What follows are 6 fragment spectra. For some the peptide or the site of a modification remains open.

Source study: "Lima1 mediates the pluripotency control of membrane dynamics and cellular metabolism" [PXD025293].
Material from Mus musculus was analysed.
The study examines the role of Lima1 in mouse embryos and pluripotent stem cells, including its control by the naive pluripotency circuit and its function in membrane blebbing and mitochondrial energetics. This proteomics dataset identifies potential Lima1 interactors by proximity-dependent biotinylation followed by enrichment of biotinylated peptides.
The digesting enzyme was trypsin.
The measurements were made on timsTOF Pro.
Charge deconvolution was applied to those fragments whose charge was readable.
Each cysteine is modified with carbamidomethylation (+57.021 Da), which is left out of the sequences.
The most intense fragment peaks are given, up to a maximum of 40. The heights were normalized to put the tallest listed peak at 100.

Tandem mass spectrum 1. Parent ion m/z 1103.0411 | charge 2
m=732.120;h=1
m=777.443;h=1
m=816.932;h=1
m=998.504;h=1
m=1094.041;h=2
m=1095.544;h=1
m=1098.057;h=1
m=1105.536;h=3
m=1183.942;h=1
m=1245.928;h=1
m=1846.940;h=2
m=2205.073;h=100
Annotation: 1094.041 precursor-H2O^2+; 2205.073 precursor
Candidates, best first:
1. TVCTVLEVECTHGAVFVAGR (possible)

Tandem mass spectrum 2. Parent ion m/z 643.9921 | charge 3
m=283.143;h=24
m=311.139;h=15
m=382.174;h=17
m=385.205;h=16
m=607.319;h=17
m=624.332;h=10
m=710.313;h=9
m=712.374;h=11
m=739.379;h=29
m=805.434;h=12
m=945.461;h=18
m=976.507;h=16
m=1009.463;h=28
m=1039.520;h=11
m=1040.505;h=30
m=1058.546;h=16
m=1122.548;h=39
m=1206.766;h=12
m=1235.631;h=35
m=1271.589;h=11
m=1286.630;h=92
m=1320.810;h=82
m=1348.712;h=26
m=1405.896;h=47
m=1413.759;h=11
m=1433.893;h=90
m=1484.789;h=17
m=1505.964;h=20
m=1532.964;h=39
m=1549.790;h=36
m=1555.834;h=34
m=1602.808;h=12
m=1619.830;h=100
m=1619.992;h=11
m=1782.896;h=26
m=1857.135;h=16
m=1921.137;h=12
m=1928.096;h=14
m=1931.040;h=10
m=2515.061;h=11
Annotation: 283.143 a2; 311.139 b2; 382.174 b3; 385.205 internal AAEI; 710.313 y5; 739.379 y12^2+; 945.461 y8-CH4SO; 1009.463 y8; 1058.546 y9-CH4SO; 1122.548 y9; 1235.631 y10; 1348.712 y11; 1413.759 y12-CH4SO; 1484.789 y13-CH4SO; 1555.834 y14-CH4SO; 1602.808 y14-NH3; 1619.830 y14; 1782.896 y15
Candidates, best first:
1. FYAAEIILGLEHM[Oxidation]HNR (confident)
Chemical formula: C87H132N24O24S
Precursor error: -1.2 ppm
Intensity explained: 44%

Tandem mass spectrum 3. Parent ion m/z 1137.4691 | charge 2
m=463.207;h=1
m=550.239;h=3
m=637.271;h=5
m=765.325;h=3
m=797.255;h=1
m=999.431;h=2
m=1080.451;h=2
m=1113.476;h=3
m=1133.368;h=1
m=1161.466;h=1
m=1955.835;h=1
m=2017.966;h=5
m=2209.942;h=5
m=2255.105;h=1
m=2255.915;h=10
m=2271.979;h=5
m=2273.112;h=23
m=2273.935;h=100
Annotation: 463.207 y3; 550.239 y4; 637.271 y5; 765.325 y6; 797.255 b7-NH3; 999.431 y8; 1080.451 y18^2+; 1113.476 y9; 1161.466 b10; 1955.835 y16; 2273.935 precursor
Candidates, best first:
1. NGM[Oxidation]NM[Oxidation]SFSFLNYAQSSQCR (probable)
Chemical formula: C93H140N28O33S3
Precursor error: -2.8 ppm
Intensity explained: 71%

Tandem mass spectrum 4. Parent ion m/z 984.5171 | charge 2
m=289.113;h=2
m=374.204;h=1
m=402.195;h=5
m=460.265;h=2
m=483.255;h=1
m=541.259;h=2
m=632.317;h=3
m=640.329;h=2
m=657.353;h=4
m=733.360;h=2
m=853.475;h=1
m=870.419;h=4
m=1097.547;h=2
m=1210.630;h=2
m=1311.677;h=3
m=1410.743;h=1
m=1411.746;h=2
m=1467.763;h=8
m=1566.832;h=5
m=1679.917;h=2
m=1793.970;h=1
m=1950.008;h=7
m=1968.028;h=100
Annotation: 289.113 b3; 374.204 a4; 402.195 b4; 460.265 y3; 483.255 b5-H2O; 541.259 b6-NH3; 632.317 y5; 640.329 b7-NH3; 657.353 b7; 733.360 y6; 853.475 b9-H2O; 870.419 y7; 1097.547 y9; 1210.630 y10; 1311.677 y11; 1410.743 y12; 1411.746 y12 isotope; 1467.763 y13; 1566.832 y14; 1679.917 y15; 1793.970 y16; 1968.028 precursor
Candidates, best first:
1. SSNLVGVTINIHTGDWVR (confident)
Chemical formula: C86H138N26O27
Precursor error: -1.4 ppm
Intensity explained: 96%

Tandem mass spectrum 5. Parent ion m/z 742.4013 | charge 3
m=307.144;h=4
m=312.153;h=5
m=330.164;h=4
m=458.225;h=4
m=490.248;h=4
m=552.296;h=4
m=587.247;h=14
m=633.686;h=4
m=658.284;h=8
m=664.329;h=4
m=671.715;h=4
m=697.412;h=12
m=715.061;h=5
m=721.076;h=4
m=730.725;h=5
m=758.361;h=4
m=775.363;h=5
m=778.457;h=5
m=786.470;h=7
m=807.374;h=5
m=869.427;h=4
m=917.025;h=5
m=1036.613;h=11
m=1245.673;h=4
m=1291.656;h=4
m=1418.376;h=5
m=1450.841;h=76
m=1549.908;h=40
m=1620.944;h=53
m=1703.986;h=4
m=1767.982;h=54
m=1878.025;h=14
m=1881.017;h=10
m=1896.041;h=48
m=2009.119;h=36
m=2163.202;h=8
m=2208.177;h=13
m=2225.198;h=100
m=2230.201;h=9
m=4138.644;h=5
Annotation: 312.153 b3-H2O; 330.164 b3; 458.225 b4; 587.247 b5-H2O; 658.284 b6-H2O; 697.412 y12^2+; 721.076 precursor-CH4SO^3+; 775.363 b7; 786.470 y7; 1036.613 y9; 1450.841 y13; 1549.908 y14; 1620.944 y15; 1703.986 y16-CH4SO; 1767.982 y16; 1878.025 y17-H2O; 1896.041 y17; 2009.119 y18; 2225.198 precursor
Candidates, best first:
1. ESIQM[Oxidation]AVGPFLHILEGNLLK (probable)
Chemical formula: C101H165N25O29S
Precursor error: -4.7 ppm
Intensity explained: 81%

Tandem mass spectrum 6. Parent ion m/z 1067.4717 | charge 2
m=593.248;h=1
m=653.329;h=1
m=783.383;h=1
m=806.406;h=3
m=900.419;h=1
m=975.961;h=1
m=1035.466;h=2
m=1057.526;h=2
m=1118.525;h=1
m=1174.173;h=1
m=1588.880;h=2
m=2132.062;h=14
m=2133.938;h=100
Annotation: 593.248 b5; 653.329 y5; 2133.938 precursor
Candidates, best first:
1. [Gln->pyro-Glu]-QAHLCVLASNCDEPM[Oxidation]YVK (possible)